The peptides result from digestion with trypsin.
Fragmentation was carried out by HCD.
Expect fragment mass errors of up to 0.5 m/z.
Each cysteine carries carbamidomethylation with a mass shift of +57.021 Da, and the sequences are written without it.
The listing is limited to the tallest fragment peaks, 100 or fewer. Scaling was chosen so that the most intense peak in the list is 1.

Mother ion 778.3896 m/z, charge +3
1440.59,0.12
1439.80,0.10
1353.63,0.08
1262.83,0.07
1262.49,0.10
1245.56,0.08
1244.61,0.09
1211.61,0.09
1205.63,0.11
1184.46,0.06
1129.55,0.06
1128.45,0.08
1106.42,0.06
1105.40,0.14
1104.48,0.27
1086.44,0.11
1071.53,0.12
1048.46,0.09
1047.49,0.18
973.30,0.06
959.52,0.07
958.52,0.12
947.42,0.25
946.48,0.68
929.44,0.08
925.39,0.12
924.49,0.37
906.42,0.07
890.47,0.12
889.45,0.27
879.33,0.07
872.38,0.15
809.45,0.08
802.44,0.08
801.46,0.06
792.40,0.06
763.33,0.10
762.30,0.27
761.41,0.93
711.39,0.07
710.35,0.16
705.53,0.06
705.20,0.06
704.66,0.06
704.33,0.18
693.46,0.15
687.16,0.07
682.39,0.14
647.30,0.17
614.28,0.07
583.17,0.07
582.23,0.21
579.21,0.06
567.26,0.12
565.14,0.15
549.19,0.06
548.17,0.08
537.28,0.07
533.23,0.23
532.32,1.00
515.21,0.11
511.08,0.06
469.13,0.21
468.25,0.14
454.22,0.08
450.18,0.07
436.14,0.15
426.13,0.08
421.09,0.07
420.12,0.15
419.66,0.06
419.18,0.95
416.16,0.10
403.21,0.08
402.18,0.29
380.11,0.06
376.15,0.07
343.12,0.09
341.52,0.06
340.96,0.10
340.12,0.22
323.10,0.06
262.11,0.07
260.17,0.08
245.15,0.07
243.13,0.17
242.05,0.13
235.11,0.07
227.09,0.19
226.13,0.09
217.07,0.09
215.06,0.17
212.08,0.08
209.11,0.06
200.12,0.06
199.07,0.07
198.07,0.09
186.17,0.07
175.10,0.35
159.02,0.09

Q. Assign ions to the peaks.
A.
- 175.10: y1
- 419.18: y3
- 532.32: y4
- 647.30: y5
- 704.33: y6
- 761.41: y7
- 889.45: y8
- 946.48: y9
- 1047.49: y10
- 1104.48: y11
- 1205.63: y12
- 1262.49: y13
- 243.13: b2
- 340.12: b3
- 469.13: b4
- 235.11: b4++
- 582.23: b5
- 710.35: b6
- 809.45: b7
- 924.49: b8
- 1071.53: b9
- 1128.45: b10
- 402.18: y3-NH3
- 872.38: y8-NH3
- 929.44: y9-NH3
- 1244.61: y13-H2O
- 226.13: b2-NH3
- 323.10: b3-NH3
- 792.40: b7-NH3
- 906.42: b8-H2O
- 1211.61: b11-H2O
- 215.06: a2
- 682.39: a6
- 403.21: y3-NH3 isotope
- 533.23: y4 isotope
- 583.17: b5 isotope
- 711.39: b6 isotope
- 762.30: y7 isotope
- 890.47: y8 isotope
- 925.39: b8 isotope
- 947.42: y9 isotope
- 1048.46: y10 isotope
- 1105.40: y11 isotope
- 1129.55: b10 isotope
- 1245.56: y13-H2O isotope

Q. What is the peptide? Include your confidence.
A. KNPELQVDFGTGTGQGGDIPFR
Certainty: secure

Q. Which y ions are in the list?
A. y1, y3, y4, y5, y6, y7, y8, y9, y10, y11, y12 and y13.

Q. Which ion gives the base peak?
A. The identity of the m/z 532.32 peak is y4: the last 4 residues (IPFR), charge 1+.

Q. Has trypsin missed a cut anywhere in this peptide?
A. The missed-cleavage count is 1, with no cut after K1.

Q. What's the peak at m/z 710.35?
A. The peak at m/z 710.35 belongs to b6, i.e. the first 6 residues (KNPELQ), charge 1+.